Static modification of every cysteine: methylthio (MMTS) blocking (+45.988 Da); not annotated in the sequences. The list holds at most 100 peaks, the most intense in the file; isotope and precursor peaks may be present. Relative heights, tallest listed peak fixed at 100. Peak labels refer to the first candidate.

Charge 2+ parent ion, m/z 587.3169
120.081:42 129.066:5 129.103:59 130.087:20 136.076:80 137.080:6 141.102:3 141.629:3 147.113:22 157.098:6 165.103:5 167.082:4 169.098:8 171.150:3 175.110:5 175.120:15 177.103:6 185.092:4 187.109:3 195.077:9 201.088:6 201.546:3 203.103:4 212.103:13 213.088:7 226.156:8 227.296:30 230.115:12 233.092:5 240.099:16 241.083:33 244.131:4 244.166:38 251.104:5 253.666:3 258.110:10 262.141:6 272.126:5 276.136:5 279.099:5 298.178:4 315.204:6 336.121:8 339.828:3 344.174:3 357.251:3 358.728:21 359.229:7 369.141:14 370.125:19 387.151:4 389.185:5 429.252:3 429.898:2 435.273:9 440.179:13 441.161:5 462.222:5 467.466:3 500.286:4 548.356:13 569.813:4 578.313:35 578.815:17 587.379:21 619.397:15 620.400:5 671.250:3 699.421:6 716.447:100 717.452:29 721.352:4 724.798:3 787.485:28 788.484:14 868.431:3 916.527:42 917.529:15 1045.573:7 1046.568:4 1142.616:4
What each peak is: y1+ 175.120; y3+ 435.273; y4+ 548.356; y5+ 619.397; y6+ 716.447; y6++ 358.728; y7+ 787.485; y8+ 916.527; y9+ 1045.573; b2+ 258.110; b3+ 387.151; y6-NH3+ 699.421; b2-H2O+ 240.099; b2-NH3+ 241.083; b3-H2O+ 369.141; b3-NH3+ 370.125; b4-H2O+ 440.179; b4-NH3+ 441.161; b7-H2O+ 721.352; b8-H2O+ 868.431; a2+ 230.115; precursor-H2O++ 578.313; internal-AP-CO 141.102; internal-AP 169.098; internal-EA 201.088; internal-PALF 429.252; imm. F 120.081; y6++ isotope 359.229; precursor-H2O++ isotope 578.815; y5+ isotope 620.400; y6+ isotope 717.452; y7+ isotope 788.484; y8+ isotope 917.529; y9+ isotope 1046.568
Top candidate: QEEAPALFLR
Confidence: 99%
Other contenders: none in contention
Elemental formula: C53H84N14O16; Calculated mass: 1172.6190 Da; Bonds covered: 8 of 9; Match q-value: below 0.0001; Measured neutral mass: 1172.619 Da

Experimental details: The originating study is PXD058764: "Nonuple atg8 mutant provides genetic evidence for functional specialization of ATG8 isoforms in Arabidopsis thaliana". The biological material was derived from Arabidopsis thaliana. Recorded for this sample: strain: Col-0; material: seedlings, 7-day-old; extract: streptavidin pull-down of biotinylated proteins, on-bead trypsin digest. Proteolytic enzyme: trypsin. For these measurements the instrument was Orbitrap Exploris 480 and fragmentation was done by HCD.